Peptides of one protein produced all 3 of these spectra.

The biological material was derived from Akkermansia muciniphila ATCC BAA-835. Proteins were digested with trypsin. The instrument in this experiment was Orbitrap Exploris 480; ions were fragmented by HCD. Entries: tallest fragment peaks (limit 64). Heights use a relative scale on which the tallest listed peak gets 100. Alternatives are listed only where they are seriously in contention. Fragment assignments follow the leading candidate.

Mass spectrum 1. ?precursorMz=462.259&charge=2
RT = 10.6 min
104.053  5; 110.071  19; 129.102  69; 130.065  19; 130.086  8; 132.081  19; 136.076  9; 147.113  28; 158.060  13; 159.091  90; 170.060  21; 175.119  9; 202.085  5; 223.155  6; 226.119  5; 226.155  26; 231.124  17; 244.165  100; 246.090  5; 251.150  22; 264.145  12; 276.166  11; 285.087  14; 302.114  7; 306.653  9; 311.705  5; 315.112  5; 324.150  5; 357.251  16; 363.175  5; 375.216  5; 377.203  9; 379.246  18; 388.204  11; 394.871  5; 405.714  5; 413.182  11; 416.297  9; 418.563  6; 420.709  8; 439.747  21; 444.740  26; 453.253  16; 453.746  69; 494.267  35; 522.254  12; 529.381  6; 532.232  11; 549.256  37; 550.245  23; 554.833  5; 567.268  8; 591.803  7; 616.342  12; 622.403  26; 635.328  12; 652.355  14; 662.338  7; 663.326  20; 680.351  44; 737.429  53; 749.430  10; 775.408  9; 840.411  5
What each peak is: y1 = 147.113; y2 = 244.165; y3 = 357.251; y5 = 622.403; y5(2+) = 311.705; y6 = 737.429; b2 = 302.114; b4 = 567.268; b5 = 680.351; y1-H2O = 129.102; y1-NH3 = 130.086; y2-H2O = 226.155; b3-NH3 = 413.182; b4-H2O = 549.256; b4-NH3 = 550.245; b5-H2O = 662.338; b5-NH3 = 663.326; a5 = 652.355; precursor-H2O(2+) = 453.253; precursor-NH3(2+) = 453.746; HL-CO internal = 223.155; HL internal = 251.150; KHL internal = 379.246; imm. H = 110.071; imm. W = 159.091
Possible peptides:
#1 WDKHLPK [0.99]

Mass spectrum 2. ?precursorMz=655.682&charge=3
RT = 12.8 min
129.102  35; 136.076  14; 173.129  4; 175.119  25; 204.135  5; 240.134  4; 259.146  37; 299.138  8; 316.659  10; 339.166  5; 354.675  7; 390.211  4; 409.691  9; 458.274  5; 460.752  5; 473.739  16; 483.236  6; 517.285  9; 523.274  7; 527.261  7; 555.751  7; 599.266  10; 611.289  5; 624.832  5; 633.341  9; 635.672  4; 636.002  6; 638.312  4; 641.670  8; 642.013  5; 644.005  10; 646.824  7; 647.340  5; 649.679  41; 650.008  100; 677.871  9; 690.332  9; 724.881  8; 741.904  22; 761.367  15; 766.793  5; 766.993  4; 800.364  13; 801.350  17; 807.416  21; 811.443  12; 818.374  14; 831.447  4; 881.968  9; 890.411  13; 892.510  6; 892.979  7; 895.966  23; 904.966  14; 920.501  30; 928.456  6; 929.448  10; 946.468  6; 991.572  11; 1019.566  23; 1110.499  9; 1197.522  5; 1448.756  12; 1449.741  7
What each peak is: y1 = 175.119; y4 = 517.285; y4(2+) = 259.146; y5(2+) = 316.659; y7 = 818.374; y7(2+) = 409.691; y8 = 946.468; y8(2+) = 473.739; y9(2+) = 523.274; y12(2+) = 677.871; y14(2+) = 741.904; b3 = 483.236; b5 = 611.289; b6(2+) = 354.675; b7 = 807.416; b8 = 920.501; b8(2+) = 460.752; b9 = 1019.566; b13 = 1448.756; b13(2+) = 724.881; b15(2+) = 831.447; b16(2+) = 895.966; y7-H2O = 800.364; y7-NH3 = 801.350; y8-H2O = 928.456; y8-NH3 = 929.448; y15-NH3(2+) = 811.443; y16-NH3(2+) = 892.979; b6-H2O = 690.332; a2 = 299.138; a8 = 892.510; a9 = 991.572; precursor-H2O(3+) = 649.679; precursor-NH3(3+) = 650.008; imm. Y = 136.076
Possible peptides:
#1 YYRGAPVLVKGEDGRER [0.99]

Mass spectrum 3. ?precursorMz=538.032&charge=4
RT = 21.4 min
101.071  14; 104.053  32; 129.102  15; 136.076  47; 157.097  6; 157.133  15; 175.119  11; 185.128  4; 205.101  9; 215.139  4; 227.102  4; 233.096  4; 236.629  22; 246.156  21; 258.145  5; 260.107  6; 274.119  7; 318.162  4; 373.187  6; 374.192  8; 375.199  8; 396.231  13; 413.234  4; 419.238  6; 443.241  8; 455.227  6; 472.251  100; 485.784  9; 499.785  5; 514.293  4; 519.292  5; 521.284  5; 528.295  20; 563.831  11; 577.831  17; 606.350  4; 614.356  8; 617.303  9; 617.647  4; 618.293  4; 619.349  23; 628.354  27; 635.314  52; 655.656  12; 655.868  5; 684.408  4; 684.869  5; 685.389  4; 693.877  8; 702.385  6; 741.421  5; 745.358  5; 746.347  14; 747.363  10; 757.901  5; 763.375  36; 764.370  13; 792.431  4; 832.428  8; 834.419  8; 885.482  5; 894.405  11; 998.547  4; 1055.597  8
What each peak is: y1 = 175.119; y2 = 246.156; y3 = 375.199; y4 = 472.251; y4(2+) = 236.629; y5 = 635.314; y5(2+) = 318.162; y6 = 763.375; y7 = 894.405; b6 = 684.408; b7 = 741.421; b9 = 885.482; b9(2+) = 443.241; b10(2+) = 499.785; b11 = 1055.597; b11(2+) = 528.295; b12(2+) = 577.831; b13(2+) = 628.354; b13(3+) = 419.238; b14(2+) = 693.877; b15(2+) = 757.901; y4-NH3 = 455.227; y5-H2O = 617.303; y5-NH3 = 618.293; y6-H2O = 745.358; y6-NH3 = 746.347; y6-H2O(2+) = 373.187; b11-H2O(2+) = 519.292; b13-H2O(2+) = 619.349; b14-H2O(2+) = 684.869; GV-CO internal = 129.102; GV internal = 157.097; LA-CO internal = 157.133; LA internal = 185.128; TM-CO internal = 205.101; PE internal = 227.102; TM internal = 233.096; KE internal = 258.145; MQ internal = 260.107; imm. Q = 101.071; imm. M = 104.053; imm. Y = 136.076
Possible peptides:
#1 NKKELAGSGIGVTMQYPEAR [0.98]

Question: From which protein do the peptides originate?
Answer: NADH-quinone oxidoreductase subunit I (nuoI, B2ULY5).

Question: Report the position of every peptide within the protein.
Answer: NKKELAGSGIGVTMQYPEAR (43-62), WDKHLPK (63-69), YYRGAPVLVKGEDGRER (70-86).

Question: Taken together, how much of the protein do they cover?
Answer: The covered part amounts to 44 of 187 residues (24%).